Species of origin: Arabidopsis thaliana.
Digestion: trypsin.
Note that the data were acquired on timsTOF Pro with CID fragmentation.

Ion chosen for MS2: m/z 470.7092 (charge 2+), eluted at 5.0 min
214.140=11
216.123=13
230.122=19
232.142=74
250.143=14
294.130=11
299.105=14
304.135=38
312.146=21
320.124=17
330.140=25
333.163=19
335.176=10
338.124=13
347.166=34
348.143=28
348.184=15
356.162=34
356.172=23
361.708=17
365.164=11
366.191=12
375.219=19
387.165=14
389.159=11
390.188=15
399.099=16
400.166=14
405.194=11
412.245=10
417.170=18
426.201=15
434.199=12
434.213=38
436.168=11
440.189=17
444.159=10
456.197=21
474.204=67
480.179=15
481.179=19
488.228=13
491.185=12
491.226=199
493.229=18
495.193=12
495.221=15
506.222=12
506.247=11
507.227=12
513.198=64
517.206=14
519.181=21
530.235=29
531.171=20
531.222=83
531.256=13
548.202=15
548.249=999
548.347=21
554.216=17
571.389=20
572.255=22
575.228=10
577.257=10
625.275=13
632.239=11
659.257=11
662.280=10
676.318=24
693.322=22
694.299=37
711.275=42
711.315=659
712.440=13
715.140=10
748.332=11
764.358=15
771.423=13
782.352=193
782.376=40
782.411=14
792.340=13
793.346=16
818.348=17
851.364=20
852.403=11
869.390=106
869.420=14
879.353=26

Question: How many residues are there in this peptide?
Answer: Residue count: 10.

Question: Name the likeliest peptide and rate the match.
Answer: {"ASAYGGSDGR": "confident"}

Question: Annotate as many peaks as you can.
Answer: 548.249: y6 | 711.315: y7 | 491.226: y5 | 782.352: y8 | 869.390: y9 | 531.222: y6-NH3 | 232.142: y2 | 474.204: y5-NH3 | 694.299: y7-NH3 | 356.162: y7^2+ | 347.166: y3 | 530.235: y6-H2O | 330.140: y3-NH3 | 851.364: y9-H2O | 417.170: y4-NH3 | 507.227: b6 | 434.199: y4

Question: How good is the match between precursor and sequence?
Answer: A theoretical m/z of 470.7096 puts the error at -0.8 ppm.

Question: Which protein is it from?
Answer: Glycine-rich RNA-binding protein RZ1C (RZ1C, Q8RWN5), residues 159 to 168 (not unique: other genes encoding it, 2).

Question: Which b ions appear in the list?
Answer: b6.